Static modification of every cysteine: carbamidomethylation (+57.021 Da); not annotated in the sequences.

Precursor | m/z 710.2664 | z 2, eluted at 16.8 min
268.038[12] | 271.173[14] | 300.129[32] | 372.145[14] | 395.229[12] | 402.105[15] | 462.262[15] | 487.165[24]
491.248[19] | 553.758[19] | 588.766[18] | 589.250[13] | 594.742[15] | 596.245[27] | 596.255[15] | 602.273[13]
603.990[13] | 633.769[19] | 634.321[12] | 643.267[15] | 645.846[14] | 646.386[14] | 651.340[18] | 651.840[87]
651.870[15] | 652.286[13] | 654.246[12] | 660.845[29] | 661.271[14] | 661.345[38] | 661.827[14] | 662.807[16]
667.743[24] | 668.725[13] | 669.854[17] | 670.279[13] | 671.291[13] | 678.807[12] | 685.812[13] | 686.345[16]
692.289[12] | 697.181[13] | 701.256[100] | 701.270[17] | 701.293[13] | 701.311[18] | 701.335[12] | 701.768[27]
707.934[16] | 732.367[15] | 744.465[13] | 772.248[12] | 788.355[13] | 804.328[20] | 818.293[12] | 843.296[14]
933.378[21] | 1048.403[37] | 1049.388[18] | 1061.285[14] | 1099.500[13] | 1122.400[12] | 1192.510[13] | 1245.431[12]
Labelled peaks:
y4	602.273
y6 +SD	804.328
y7 +E	933.378
y8 +D	1048.403
b3 +Y[Phospho]KD	487.165
b7	1061.285
b9 +AL	1245.431
y2-NH3	271.173
precursor-H3PO4²⁺	661.271
precursor-H2O²⁺	701.256
precursor-NH3²⁺	701.768
Potential peptides:
1) Y[Phospho]KDESDY[Phospho]ALR (99%)
PTMs: phosphorylation on Y1 and phosphorylation on Y7
Formula: C55H84N14O26P2
Theoretical neutral mass: 1418.5156 Da
Error: +1.8 ppm
Matched intensity: 24%
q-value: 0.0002
From protein: Protein SPT2 homolog (SPTY2D1, Q68D10)
Location: 630-639
Species: Homo sapiens
Order not fixed by the main ion series: Y1-K2, S5-D6, A8-L9

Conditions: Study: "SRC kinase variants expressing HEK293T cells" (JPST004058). The specimen is from Homo sapiens. The protein sample was treated with trypsin for digestion.